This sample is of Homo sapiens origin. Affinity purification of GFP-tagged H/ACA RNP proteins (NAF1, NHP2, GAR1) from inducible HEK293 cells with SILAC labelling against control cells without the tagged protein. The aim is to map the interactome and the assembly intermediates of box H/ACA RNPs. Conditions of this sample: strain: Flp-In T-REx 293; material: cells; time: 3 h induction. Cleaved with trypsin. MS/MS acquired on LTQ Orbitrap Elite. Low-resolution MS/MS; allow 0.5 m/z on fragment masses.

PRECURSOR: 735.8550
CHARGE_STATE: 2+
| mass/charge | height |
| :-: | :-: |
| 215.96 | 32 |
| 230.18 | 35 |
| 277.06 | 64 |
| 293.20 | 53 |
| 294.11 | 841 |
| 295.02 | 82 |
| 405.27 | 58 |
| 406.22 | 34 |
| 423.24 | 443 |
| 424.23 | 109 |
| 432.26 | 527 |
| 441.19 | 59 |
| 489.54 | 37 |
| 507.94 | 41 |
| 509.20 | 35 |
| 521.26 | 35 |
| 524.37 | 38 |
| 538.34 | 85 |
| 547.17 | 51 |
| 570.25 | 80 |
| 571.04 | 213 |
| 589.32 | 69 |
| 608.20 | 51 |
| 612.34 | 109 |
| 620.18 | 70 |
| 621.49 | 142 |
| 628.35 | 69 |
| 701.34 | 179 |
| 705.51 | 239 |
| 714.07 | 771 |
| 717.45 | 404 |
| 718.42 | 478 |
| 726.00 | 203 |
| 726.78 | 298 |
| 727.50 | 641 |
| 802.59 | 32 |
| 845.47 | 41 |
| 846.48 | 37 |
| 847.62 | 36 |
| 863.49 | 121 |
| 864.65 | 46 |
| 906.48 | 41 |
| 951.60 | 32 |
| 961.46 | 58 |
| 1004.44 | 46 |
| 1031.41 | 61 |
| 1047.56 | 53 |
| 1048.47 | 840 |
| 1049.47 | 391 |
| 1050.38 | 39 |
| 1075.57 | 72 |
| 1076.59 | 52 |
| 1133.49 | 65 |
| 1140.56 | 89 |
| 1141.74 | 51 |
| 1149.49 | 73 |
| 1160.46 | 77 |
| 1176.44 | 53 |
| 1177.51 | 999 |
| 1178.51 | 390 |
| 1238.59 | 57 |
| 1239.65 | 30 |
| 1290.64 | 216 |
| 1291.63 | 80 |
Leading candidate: TNYNDR[+6.0201]YDEIR[+6.0201]
Estimated probability: 99%
Also possible: n/a
Elemental formula: C49[13C]12H91N19O23
Calculated mass: 1469.6938 Da
Matched intensity: 58%
Protein: Large ribosomal subunit protein eL8 (RPL7A, P62424)
Organism: Homo sapiens
Fragment ions:
y2: 294.11
y3-H2O: 405.27
y3: 423.24
y3 M+1: 424.23
y6^2+: 432.26
y4-NH3: 521.26
y4: 538.34
b5: 608.20
y9^2+: 628.35
y5: 701.34
p-H2O^2+: 726.78
y6-H2O: 845.47
y6: 863.49
y6 M+1: 864.65
y7-NH3: 961.46
b8-NH3: 1031.41
b8: 1048.47
b8 M+1: 1049.47
y8-NH3: 1075.57
y8-NH3 M+1: 1076.59
a9: 1149.49
b9-NH3: 1160.46
b9: 1177.51
b9 M+1: 1178.51
y9-NH3: 1238.59
y9-NH3 M+1: 1239.65
b10: 1290.64
b10 M+1: 1291.63